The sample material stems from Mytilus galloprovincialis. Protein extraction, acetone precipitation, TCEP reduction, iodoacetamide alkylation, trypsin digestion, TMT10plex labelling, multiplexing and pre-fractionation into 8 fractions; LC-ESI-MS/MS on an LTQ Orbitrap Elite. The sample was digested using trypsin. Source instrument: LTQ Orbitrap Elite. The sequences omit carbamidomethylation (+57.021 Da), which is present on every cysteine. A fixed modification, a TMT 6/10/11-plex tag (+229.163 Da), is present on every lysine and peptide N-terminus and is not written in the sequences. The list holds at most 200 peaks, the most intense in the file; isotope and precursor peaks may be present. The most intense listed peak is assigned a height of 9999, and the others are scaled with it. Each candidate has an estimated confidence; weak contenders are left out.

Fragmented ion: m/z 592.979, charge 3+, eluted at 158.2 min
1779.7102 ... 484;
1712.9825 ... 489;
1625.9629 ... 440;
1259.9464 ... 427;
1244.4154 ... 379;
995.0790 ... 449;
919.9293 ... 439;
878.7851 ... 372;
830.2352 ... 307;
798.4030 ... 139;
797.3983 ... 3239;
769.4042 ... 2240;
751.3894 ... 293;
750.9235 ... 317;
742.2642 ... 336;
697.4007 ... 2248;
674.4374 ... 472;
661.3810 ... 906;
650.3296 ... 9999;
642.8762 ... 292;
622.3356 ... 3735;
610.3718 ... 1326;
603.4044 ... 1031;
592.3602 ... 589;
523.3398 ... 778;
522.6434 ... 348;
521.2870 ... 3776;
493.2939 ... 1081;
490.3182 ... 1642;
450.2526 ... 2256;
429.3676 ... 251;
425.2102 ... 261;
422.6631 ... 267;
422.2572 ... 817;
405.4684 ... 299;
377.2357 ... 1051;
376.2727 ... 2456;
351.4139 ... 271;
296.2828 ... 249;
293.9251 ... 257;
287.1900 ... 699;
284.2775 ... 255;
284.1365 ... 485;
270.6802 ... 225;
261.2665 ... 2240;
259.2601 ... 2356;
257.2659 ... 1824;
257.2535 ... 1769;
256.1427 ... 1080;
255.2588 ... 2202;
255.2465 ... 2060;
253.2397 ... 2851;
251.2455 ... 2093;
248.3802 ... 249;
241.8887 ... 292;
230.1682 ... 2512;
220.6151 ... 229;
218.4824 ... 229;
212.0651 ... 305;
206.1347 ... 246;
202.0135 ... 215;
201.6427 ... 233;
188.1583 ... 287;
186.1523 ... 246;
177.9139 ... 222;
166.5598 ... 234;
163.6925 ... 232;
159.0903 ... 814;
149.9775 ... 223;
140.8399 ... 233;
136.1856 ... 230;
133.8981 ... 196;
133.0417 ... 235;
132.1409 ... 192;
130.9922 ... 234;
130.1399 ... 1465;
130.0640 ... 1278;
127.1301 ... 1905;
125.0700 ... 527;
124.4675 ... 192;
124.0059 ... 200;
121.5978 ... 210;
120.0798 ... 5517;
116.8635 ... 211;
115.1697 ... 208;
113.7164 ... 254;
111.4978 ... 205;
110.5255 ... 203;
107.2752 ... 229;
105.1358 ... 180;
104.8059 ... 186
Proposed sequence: GYAEFPWSSFK, 99%
Formula: C81[13C]8H123N15[15N]2O21; Theoretical neutral mass: 1775.9289 Da; Share of listed intensity explained: 56%; Bonds covered: 9 of 10; Protein match: Outer membrane protein insertion porin family (MGAL_10B019487, A0A8B6BL78); Location: 50-60; Species: Mytilus galloprovincialis; Observed mass: 1775.915 Da; Order taken from the database: P6-W7
Fragment ions: 120.08: F immonium; 127.13: reporter; 130.14: reporter; 159.09: W immonium; 230.17: tag ion; 256.14: int(PW-CO); 284.14: int(PW); 287.19: b1; 376.27: y1; 422.26: a2; 450.25: b2; 493.29: a3; 521.29: b3; 523.34: y2; 592.36: y3-H2O; 610.37: y3; 622.34: a4; 650.33: b4; 697.40: y4; 769.40: a5; 797.40: b5; 798.40: b5 M+1